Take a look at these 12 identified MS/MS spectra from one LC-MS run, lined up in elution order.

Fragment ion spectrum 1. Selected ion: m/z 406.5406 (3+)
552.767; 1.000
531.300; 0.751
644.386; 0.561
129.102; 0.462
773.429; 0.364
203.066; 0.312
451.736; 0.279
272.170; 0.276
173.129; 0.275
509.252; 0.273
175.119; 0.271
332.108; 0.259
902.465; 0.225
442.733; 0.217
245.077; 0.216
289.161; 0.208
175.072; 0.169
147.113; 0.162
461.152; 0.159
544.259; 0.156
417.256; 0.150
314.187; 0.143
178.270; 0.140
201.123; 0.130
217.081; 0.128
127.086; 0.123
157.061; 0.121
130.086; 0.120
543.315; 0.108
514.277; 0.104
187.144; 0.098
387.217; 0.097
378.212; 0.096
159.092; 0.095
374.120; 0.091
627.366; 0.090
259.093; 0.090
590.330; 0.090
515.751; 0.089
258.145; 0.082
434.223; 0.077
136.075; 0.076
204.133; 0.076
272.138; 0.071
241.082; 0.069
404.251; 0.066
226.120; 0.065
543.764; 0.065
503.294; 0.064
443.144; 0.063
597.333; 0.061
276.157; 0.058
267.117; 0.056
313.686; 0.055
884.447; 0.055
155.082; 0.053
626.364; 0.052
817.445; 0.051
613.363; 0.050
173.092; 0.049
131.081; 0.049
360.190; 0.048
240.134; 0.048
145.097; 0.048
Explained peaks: 175.119 is y1 +R, 289.161 is y2 +N, 417.256 is y3 +K, 531.300 is y4 +N, 644.386 is y5 +I, 773.429 is y6 +E, 387.217 is y6(2+), 902.465 is y7 +E, 451.736 is y7(2+), 509.252 is y8(2+) +D, 552.767 is y9(2+) +S, 201.123 is b2 +IS, 272.138 is y2-NH3, 514.277 is y4-NH3, 378.212 is y6-H2O(2+), 442.733 is y7-H2O(2+), 543.764 is y9-H2O(2+), 544.259 is y9-NH3(2+), 173.129 is a2, 175.072 is internal SD-CO, 203.066 is internal SD, 217.081 is internal DE-CO, 241.082 is internal EE-H2O, 245.077 is internal DE, 259.093 is internal EE, 332.108 is internal SDE, 374.120 is internal DEE, 461.152 is internal SDEE
Possible identities:
1) ISDEEINKNR: 99%

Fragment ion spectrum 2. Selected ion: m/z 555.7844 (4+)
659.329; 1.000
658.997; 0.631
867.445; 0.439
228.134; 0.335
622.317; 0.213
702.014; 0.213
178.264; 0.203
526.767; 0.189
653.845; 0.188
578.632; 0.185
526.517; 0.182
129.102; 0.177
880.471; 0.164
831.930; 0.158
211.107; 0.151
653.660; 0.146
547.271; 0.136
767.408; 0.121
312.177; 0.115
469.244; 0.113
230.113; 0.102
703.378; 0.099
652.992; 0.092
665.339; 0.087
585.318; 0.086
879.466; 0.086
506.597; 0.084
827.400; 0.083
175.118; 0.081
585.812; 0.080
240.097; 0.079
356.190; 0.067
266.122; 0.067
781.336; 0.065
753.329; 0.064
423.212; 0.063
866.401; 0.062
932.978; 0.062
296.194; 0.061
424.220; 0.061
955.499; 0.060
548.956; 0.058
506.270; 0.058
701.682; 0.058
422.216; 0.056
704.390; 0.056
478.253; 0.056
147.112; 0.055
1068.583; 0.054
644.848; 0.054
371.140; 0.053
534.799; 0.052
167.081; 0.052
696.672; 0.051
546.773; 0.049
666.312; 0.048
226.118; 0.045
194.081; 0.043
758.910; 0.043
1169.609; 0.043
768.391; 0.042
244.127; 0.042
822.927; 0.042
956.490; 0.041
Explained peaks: 175.118 is y1 +R, 312.177 is y2 +H, 827.400 is y6, 955.499 is y7 +K, 478.253 is y7(2+), 1068.583 is y8 +L, 534.799 is y8(2+), 1169.609 is y9 +T, 585.318 is y9(2+), 653.845 is y10(2+) +H, 703.378 is y11(2+) +V, 767.408 is y12(2+) +Q, 831.930 is y13(2+) +E, 867.445 is y14(2+) +A, 578.632 is y14(3+), 932.978 is y15(2+) +M, 622.317 is y15(3+), 228.134 is b2 +VQ, 356.190 is b3 +Q, 423.212 is y3-H2O, 469.244 is y7-H2O(2+), 644.848 is y10-H2O(2+), 758.910 is y12-NH3(2+), 822.927 is y13-H2O(2+), 211.107 is b2-NH3
Possible identities:
1) VQQMAEQVHTLKEEKEHR: 99%

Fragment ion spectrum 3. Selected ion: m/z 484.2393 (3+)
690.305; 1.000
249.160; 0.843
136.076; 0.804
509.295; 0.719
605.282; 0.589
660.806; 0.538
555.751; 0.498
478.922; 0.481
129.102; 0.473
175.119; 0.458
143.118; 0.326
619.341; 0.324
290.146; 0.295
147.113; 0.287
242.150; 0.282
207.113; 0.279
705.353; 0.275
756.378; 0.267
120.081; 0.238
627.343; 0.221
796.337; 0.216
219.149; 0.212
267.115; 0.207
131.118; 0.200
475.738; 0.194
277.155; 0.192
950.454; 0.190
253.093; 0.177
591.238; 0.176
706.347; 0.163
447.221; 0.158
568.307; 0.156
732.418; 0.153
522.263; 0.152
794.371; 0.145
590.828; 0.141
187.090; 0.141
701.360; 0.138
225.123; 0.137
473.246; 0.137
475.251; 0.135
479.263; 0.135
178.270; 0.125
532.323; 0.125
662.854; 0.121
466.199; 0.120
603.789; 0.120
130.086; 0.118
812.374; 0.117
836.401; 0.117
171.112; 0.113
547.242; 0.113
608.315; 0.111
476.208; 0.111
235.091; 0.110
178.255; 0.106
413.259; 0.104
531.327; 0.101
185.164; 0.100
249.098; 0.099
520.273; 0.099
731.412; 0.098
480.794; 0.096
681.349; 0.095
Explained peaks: 175.119 is y1 +R, 627.343 is y5, 756.378 is y6 +E, 447.221 is y7(2+) +H, 950.454 is y8 +G, 475.738 is y8(2+), 555.751 is y9(2+) +C(+57.02), 605.282 is y10(2+) +V, 242.150 is b2 +LQ, 547.242 is y9-NH3(2+), 660.806 is y11-NH3(2+), 225.123 is b2-NH3
Possible identities:
1) LQVC(+57.02)GHEMLAHR: 99%

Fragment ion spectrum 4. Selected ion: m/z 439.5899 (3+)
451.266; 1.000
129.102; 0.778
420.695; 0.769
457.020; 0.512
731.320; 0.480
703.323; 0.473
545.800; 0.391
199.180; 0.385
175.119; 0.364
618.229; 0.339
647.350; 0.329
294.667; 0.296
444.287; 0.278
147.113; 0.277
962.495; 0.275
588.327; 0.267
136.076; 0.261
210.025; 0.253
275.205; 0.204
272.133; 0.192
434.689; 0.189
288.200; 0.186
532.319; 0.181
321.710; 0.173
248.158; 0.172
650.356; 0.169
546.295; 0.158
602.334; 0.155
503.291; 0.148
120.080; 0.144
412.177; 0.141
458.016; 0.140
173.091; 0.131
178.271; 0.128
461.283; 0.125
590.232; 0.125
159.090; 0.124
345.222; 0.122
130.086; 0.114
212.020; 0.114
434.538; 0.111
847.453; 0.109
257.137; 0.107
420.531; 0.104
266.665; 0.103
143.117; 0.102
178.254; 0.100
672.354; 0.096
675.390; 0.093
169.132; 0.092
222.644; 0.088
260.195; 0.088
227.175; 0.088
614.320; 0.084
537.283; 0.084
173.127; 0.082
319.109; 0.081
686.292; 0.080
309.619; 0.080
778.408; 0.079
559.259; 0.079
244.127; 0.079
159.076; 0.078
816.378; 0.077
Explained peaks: 147.113 is y1 +K, 275.205 is y2 +K, 461.283 is y3 +W, 532.319 is y4 +A, 266.665 is y4(2+), 647.350 is y5 +D, 847.453 is y7 +SL, 962.495 is y8 +D, 545.800 is y9(2+) +K, 602.334 is y10(2+) +L, 227.175 is b2 +LL, 129.102 is y1-H2O, 130.086 is y1-NH3, 537.283 is y9-NH3(2+), 169.132 is b3-H2O(2+), 199.180 is a2, 159.090 is immonium W
Possible identities:
1) LLKDSLDAWKK: 99%

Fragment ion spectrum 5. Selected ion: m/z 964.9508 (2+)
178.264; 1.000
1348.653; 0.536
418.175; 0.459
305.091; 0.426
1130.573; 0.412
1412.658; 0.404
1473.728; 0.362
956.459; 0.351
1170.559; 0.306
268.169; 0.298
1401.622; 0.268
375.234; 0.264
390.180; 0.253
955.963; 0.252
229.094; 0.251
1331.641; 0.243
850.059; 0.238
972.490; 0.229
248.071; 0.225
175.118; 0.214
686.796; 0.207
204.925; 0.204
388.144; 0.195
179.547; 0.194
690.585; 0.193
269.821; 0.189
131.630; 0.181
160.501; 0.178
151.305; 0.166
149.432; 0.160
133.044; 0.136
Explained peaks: 175.118 is y1 +R, 375.234 is y3 +TV, 1170.559 is y10, 1412.658 is y12 +NQ, 248.071 is b2 +C(+57.02)S, 305.091 is b3 +G, 418.175 is b4 +L, 1348.653 is y12-CH4SO, 133.044 is a1, 390.180 is a4
Possible identities:
1) C(+57.02)SGLVNQSNM(+15.99)YGQVTVR: 90%

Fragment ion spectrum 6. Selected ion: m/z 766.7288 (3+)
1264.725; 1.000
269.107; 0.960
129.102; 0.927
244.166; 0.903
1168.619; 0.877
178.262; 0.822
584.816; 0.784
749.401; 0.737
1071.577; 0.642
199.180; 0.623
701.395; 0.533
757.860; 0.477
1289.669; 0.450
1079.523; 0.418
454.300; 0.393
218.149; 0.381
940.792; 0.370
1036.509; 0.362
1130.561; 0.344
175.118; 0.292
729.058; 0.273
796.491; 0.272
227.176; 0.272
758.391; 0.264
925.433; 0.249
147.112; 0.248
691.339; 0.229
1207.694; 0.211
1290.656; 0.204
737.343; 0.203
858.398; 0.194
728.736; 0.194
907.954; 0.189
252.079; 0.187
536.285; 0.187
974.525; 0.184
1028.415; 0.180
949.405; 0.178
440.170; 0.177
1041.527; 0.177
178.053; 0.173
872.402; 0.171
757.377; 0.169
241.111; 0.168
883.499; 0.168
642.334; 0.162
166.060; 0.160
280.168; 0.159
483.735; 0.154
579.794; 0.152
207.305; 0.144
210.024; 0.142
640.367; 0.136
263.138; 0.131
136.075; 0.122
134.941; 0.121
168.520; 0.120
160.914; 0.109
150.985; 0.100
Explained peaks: 147.112 is y1 +K, 218.149 is y2 +A, 974.525 is y9, 1071.577 is y10 +P, 536.285 is y10(2+), 1168.619 is y11 +P, 584.816 is y11(2+), 907.954 is y16(2+), 1036.509 is y18(2+) +EQ, 227.176 is b2 +II, 757.377 is b6, 1130.561 is b9 +NKM, 691.339 is b12(2+) +PPG, 129.102 is y1-H2O, 199.180 is a2
Possible identities:
1) IIEQC(+57.02)LNKMPPGEIKVDDAK: 90%

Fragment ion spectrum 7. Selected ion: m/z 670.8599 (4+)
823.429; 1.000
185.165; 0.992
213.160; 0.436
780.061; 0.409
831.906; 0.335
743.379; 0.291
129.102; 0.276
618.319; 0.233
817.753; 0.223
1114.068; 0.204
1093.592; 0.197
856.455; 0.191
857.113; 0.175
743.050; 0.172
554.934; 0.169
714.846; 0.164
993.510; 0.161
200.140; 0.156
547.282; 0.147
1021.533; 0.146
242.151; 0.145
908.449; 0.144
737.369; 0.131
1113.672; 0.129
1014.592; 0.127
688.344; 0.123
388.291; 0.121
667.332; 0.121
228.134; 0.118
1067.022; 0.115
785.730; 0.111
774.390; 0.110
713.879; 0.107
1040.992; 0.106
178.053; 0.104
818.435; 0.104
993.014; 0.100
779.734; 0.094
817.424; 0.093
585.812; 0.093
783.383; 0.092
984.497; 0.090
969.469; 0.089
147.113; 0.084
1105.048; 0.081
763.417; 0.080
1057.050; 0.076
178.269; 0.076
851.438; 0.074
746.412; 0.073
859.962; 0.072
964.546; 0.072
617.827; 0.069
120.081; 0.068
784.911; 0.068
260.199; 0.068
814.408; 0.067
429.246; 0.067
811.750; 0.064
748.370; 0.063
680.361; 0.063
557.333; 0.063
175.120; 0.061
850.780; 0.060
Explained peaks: 147.113 is y1 +K, 260.199 is y2 +I, 388.291 is y3 +K, 964.546 is y8, 1093.592 is y9 +E, 859.962 is y14(2+), 993.014 is y16(2+) +HE, 1057.050 is y18(2+) +GA, 1114.068 is y19(2+) +N, 743.050 is y19(3+), 785.730 is y20(3+) +Q, 823.429 is y21(3+) +L, 617.827 is y21(4+), 856.455 is y22(3+) +V, 213.160 is b2 +LV, 129.102 is y1-H2O, 851.438 is y14-NH3(2+), 984.497 is y16-NH3(2+), 1105.048 is y19-H2O(2+), 185.165 is a2, 242.151 is internal LQ, 120.081 is immonium F, 743.379 is y19(3+) isotope, 993.510 is y16(2+) isotope
Possible identities:
1) LVLQNGAHEVFNHKEANYIDKIK: 99%

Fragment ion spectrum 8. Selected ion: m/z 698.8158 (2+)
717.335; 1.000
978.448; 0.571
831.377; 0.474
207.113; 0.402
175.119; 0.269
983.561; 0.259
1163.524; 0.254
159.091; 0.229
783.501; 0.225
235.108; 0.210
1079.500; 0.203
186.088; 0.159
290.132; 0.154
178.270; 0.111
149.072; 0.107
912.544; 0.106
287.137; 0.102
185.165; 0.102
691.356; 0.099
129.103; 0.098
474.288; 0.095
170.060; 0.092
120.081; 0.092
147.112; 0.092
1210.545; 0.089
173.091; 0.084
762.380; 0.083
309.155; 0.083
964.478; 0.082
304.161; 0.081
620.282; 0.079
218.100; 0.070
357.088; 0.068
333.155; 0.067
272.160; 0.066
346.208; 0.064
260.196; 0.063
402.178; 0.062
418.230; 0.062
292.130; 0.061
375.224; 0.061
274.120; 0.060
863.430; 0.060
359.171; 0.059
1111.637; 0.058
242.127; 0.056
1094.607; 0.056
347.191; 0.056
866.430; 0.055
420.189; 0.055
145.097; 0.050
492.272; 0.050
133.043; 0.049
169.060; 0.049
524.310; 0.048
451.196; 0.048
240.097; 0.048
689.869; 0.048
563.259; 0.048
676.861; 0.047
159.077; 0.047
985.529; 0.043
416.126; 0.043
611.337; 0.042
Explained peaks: 147.112 is y1 +K, 347.191 is y3 +AE, 418.230 is y4 +A, 691.356 is y6 +C(+57.02)L, 762.380 is y7 +A, 863.430 is y8 +T, 964.478 is y9 +T, 1079.500 is y10 +D, 1210.545 is y11 +M, 129.103 is y1-H2O, 290.132 is a2, 133.043 is immonium C(cam), 159.091 is immonium W
Possible identities:
1) WMDTTAC(+57.02)LAAEK: 99%
Probably mixed in: SFGQFNPGC(+57.02)VER (2+), giving 175.119 is y1, 235.108 is b2, 292.130 is b3, 304.161 is y2, 420.189 is b4, 563.259 is y4, 620.282 is y5, 717.335 is y6, 831.377 is y7, 978.448 is y8, 1163.524 is y10

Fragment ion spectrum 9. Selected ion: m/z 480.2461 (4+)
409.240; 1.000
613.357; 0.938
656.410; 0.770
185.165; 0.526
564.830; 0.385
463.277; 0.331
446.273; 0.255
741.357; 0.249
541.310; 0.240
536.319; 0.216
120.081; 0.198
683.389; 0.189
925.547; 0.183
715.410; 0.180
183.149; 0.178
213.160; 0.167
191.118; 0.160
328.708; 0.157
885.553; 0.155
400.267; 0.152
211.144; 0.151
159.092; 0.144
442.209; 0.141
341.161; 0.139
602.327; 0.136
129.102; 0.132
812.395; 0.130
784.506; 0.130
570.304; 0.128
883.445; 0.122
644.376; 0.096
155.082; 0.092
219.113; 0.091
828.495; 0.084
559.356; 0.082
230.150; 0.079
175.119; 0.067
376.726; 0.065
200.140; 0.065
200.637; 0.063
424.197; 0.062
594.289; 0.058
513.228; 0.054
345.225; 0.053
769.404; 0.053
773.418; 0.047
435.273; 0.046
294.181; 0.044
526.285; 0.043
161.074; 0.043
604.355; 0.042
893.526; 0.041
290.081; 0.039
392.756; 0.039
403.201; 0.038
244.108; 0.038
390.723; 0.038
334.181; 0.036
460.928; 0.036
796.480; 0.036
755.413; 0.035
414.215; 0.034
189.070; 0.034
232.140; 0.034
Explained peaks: 175.119 is y1 +R, 435.273 is y3 +FL, 536.319 is y4 +T, 683.389 is y5 +F, 796.480 is y6 +L, 893.526 is y7 +P, 290.081 is b2 +C(+57.02)E, 513.228 is b9(2+), 120.081 is immonium F
Possible identities:
1) C(+57.02)EVNGEKAHPLFTFLR: 90%
Probably mixed in: LVPGWTKPITIGR (3+), giving 213.160 is b2, 232.140 is y2, 345.225 is y3, 446.273 is y4, 559.356 is y5, 656.410 is y6, 784.506 is y7, 885.553 is y8

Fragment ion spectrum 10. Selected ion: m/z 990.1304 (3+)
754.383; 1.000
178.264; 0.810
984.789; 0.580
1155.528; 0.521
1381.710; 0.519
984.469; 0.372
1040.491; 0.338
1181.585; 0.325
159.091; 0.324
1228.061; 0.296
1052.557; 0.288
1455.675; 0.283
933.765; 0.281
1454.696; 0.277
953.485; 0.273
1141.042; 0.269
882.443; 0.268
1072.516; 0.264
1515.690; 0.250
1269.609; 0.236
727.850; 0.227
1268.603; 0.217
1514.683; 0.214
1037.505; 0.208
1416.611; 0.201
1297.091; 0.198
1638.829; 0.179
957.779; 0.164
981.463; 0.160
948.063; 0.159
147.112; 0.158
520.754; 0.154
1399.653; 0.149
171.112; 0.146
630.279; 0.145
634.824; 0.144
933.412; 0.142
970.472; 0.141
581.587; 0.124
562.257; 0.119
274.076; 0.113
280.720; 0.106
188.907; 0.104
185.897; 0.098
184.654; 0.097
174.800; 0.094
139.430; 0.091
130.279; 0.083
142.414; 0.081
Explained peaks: 147.112 is y1 +K, 1040.491 is y9, 520.754 is y9(2+), 1155.528 is y10 +D, 1268.603 is y11 +I, 1454.696 is y12 +W, 727.850 is y12(2+), 1399.653 is y25(2+), 171.112 is b2 +VA, 630.279 is b12(2+), 1514.683 is b15 +VGV, 984.469 is precursor-NH3(3+), 159.091 is immonium W, 1269.609 is y11 isotope, 1515.690 is b15 isotope
Possible identities:
1) VASEQSSHATC(+57.02)TVGVWIDAGSRYETEK: 90%
Probably mixed in: AASISAVSLEVAQPGPSSGPR (2+), giving 754.383 is y8, 882.443 is y9, 953.485 is y10, 1181.585 is y12, 1381.710 is y14

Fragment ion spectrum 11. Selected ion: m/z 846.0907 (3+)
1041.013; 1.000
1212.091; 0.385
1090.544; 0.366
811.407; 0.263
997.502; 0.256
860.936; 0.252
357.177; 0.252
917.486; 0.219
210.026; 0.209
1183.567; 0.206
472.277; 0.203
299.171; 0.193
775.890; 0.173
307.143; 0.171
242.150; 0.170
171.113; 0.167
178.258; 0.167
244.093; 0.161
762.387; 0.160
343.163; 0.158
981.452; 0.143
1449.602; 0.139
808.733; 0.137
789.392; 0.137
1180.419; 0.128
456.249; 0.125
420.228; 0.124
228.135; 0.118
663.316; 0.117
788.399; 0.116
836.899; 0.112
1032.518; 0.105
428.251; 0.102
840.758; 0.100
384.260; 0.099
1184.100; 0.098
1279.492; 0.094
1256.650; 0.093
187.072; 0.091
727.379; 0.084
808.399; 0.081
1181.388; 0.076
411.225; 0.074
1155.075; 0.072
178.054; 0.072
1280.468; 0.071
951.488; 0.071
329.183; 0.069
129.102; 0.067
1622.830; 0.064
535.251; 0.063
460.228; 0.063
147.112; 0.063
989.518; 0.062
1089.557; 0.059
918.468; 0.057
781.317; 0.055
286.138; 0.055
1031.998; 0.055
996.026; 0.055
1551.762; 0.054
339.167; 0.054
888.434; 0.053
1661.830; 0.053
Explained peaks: 147.112 is y1 +K, 307.143 is y2 +C(+57.02), 420.228 is y3 +L, 535.251 is y4 +D, 663.316 is y5 +Q, 762.387 is y6 +V, 775.890 is y13(2+), 811.407 is y14(2+) +A, 860.936 is y15(2+) +V, 917.486 is y16(2+) +L, 997.502 is y17(2+) +C(+57.02), 1041.013 is y18(2+) +S, 1090.544 is y19(2+) +V, 1155.075 is y20(2+) +E, 1183.567 is y21(2+) +G, 789.392 is y21(3+), 1212.091 is y22(2+) +G, 808.399 is y22(3+), 171.113 is b2 +LG, 228.135 is b3 +G, 357.177 is b4 +E, 456.249 is b5 +V, 129.102 is y1-H2O, 1031.998 is y18-H2O(2+), 1032.518 is y18-NH3(2+), 339.167 is b4-H2O, 329.183 is a4, 428.251 is a5, 187.072 is internal GE, 244.093 is internal QD, 286.138 is internal GEV, 343.163 is internal VQD, 808.733 is y22(3+) isotope
Possible identities:
1) LGGEVSC(+57.02)LVAGTKC(+57.02)DKVVQDLC(+57.02)K: 99%

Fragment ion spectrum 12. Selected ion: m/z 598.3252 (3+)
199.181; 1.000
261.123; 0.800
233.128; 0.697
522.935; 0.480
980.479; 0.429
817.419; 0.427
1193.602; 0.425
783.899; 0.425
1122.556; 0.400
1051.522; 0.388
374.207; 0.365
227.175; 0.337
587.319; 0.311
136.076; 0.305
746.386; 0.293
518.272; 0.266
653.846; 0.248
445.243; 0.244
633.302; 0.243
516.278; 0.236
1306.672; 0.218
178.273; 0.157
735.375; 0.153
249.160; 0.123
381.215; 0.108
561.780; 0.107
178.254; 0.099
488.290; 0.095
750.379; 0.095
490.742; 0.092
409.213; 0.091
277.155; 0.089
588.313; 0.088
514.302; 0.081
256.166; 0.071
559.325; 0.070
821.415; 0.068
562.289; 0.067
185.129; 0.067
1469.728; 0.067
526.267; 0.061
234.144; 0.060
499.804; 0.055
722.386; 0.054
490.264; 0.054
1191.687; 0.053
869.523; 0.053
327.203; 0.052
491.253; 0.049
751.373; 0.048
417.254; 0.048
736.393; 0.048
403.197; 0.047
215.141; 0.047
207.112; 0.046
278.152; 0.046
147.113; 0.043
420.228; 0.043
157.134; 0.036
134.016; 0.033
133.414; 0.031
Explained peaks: 147.113 is y1 +K, 234.144 is y2 +S, 381.215 is y3 +F, 518.272 is y4 +H, 633.302 is y5 +D, 746.386 is y6 +L, 817.419 is y7 +A, 409.213 is y7(2+), 980.479 is y8 +Y, 490.742 is y8(2+), 1051.522 is y9 +A, 526.267 is y9(2+), 1122.556 is y10 +A, 561.780 is y10(2+), 1193.602 is y11 +A, 1306.672 is y12 +L, 653.846 is y12(2+), 1469.728 is y13 +Y, 735.375 is y13(2+), 783.899 is y14(2+) +P, 522.935 is y14(3+), 227.175 is b2 +IL, 199.181 is a2, 157.134 is internal LA-CO, 185.129 is internal LA, 233.128 is internal PY-CO, 249.160 is internal YL-CO, 256.166 is internal LAA, 261.123 is internal PY, 277.155 is internal YL, 327.203 is internal LAAA, 374.207 is internal LPY, 445.243 is internal PYLA, 516.278 is internal PYLAA, 587.319 is internal PYLAAA, 136.076 is immonium Y
Possible identities:
1) ILPYLAAAYALDHFSK: 99%

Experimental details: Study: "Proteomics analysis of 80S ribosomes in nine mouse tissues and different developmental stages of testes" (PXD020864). Sample organism: Mus musculus. Sample conditions: material: kidney; time: adult; extract: 80S ribosome (monosome) proteins. For digestion, trypsin was used. Data were collected with HCD fragmentation on Orbitrap Fusion Lumos.